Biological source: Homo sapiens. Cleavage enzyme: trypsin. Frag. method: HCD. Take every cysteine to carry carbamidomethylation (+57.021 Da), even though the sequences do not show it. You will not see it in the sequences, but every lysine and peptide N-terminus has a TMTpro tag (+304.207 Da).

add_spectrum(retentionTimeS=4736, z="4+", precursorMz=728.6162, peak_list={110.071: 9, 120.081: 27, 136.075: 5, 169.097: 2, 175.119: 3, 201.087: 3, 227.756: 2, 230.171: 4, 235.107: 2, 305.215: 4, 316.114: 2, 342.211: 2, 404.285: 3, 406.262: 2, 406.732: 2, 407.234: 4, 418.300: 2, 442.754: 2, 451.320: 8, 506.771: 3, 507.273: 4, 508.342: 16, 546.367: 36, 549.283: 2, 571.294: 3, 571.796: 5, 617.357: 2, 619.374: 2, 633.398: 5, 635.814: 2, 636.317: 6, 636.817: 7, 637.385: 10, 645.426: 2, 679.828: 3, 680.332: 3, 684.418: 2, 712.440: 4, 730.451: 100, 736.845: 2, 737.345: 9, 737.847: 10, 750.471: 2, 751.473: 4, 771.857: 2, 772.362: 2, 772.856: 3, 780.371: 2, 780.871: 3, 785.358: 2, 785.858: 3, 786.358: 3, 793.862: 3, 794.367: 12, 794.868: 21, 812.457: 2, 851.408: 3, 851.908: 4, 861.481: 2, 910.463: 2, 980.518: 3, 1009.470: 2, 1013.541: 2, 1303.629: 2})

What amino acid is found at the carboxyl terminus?
Residue: lysine (K).

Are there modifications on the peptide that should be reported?
No modification to report.

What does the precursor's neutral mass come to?
Using (m/z − 1.00728) × 4, the mass is 2910.436 Da.

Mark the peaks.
[(451.320, "y1 +K"), (508.342, "y2 +G"), (637.385, "y3 +E"), (750.471, "y4 +L"), (404.285, "b1 +V"), (342.211, "b4^2 +AAH"), (812.457, "b5 +E"), (406.732, "b5^2"), (506.771, "b7^2 +AE"), (571.294, "b8^2 +E"), (635.814, "b9^2 +E"), (736.845, "b11^2 +SD"), (793.862, "b12^2 +N"), (619.374, "y3-H2O"), (785.358, "b12-NH3^2"), (316.114, "int(AED)"), (110.071, "Imm-H"), (120.081, "Imm-F"), (305.215, "cleaved tag"), (785.858, "b12-NH3^2+i"), (786.358, "b12-NH3^2+2i")]

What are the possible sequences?
VAAHEAEEESDNIAEDFLEGK
Estimated confidence: 99%

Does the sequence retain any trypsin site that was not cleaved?
It has none.